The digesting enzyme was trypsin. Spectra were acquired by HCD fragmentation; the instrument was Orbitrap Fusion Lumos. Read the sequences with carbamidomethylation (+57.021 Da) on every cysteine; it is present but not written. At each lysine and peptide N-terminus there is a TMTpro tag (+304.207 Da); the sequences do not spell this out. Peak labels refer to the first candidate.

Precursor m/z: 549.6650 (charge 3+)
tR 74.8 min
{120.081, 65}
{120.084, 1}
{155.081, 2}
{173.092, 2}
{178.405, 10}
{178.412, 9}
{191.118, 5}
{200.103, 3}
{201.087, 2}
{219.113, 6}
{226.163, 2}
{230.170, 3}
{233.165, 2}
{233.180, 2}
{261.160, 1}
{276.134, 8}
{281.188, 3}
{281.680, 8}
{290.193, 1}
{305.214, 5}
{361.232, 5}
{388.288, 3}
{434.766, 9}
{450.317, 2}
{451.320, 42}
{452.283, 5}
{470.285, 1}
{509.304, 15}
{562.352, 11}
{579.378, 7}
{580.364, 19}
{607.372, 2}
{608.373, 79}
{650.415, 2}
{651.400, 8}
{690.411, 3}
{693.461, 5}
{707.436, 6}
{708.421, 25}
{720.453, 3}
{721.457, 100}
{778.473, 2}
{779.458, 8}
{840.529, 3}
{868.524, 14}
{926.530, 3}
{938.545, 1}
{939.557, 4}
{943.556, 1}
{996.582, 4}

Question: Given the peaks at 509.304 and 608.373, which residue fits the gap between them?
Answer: Gap: 99.069 | Match: valine (V) | Residue mass: 99.068

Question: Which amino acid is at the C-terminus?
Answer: Lysine, i.e. K.

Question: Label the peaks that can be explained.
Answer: 451.32 y1 +K; 226.16 y1++; 580.36 y2 +Q(deam); 651.40 y3 +A; 708.42 y4 +G; 779.46 y5 +A; 926.53 y6 +F; 452.28 b1 +F; 509.30 b2 +G; 608.37 b3 +V; 721.46 b4 +I; 868.52 b5 +F; 939.56 b6 +A; 996.58 b7 +G; 562.35 y2-H2O; 690.41 y4-H2O; 693.46 a4; 840.53 a5; 173.09 internal-AQ(deam)-CO; 191.12 internal-FA-CO; 200.10 internal-AGA; 201.09 internal-AQ(deam); 219.11 internal-FA; 233.17 internal-IF-CO; 261.16 internal-IF; 276.13 internal-FAG; 120.08 Imm-F; 305.21 whole tag

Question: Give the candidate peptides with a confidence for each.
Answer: FGVIFAGAQ(deam)K
Confidence: 95%
Competing matches: nothing close

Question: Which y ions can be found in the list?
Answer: y1, y2, y3, y4, y5 and y6.